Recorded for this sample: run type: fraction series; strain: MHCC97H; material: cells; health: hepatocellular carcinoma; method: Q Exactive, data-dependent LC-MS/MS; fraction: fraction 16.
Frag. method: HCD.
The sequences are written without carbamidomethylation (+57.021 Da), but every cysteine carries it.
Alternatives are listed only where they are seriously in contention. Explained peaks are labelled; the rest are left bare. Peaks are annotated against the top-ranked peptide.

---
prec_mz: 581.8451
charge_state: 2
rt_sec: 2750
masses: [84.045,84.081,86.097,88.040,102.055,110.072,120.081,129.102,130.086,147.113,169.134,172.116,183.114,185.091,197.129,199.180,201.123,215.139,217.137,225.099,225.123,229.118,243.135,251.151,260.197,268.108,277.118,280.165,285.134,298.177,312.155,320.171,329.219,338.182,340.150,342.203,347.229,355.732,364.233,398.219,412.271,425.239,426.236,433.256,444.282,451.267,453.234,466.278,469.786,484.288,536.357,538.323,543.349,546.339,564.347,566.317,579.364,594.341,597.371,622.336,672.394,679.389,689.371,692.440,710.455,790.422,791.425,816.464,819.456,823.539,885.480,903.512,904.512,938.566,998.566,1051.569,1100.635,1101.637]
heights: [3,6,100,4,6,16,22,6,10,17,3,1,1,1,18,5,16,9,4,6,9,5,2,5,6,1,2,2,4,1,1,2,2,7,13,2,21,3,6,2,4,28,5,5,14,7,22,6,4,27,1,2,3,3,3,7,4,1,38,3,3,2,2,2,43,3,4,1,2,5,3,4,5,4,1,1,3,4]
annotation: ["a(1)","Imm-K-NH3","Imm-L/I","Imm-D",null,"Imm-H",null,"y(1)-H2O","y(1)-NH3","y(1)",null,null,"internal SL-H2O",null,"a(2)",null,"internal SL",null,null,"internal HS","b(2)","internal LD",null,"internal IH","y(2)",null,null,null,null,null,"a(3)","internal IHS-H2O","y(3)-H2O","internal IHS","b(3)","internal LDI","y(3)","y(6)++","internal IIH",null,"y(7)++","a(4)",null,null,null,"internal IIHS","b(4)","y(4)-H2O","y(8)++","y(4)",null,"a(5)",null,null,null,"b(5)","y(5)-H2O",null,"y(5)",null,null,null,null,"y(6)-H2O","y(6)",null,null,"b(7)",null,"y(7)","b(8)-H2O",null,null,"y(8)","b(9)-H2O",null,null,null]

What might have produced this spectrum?
[Gln->pyro-Glu]-QLDIIIHSLK
How sure: 99%

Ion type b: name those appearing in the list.
b2, b3, b4, b5 and b7.